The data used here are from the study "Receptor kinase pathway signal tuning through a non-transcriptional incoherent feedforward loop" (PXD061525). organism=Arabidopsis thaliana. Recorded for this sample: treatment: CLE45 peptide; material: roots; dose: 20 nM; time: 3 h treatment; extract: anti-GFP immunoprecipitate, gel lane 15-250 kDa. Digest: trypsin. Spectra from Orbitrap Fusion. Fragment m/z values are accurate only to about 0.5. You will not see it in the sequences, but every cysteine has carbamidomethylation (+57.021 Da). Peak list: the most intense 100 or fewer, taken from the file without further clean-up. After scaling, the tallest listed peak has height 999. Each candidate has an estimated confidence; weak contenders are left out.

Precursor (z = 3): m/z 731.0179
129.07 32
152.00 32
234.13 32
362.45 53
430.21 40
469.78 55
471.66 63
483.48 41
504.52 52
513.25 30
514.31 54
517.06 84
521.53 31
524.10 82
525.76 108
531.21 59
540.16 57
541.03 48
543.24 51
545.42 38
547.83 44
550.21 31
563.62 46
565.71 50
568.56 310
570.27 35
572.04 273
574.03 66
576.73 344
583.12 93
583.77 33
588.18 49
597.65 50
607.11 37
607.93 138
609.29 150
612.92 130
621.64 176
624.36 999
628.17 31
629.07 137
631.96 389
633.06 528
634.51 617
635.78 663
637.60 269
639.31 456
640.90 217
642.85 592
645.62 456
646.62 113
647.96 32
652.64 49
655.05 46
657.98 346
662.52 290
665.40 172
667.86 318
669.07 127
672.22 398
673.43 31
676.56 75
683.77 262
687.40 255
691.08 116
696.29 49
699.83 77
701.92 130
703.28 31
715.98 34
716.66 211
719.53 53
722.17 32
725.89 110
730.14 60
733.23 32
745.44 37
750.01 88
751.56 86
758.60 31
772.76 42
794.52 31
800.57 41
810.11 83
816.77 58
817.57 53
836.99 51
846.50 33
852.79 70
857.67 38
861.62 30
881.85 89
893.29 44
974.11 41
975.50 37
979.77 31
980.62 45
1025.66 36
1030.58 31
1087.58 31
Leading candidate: KNEDADHQSSVADHVQPVSK
Probability: 90%
Molecular formula: C90H143N29O35
Monoisotopic mass: 2190.0301 Da
Explained intensity: 7%
Bond coverage: 6 of 19
Precursor neutral mass: 2190.032 Da
Order taken from the database: K1-H7, Q8-S9, S10-V11, A12-D13, H14-Q16, P17-V18, S19-K20
Assignments: 234.13 y2, 430.21 y4, 583.77 y11^2, 633.06 b12-H2O^2, 794.52 y7, 810.11 b7, 881.85 b16^2, 980.62 y9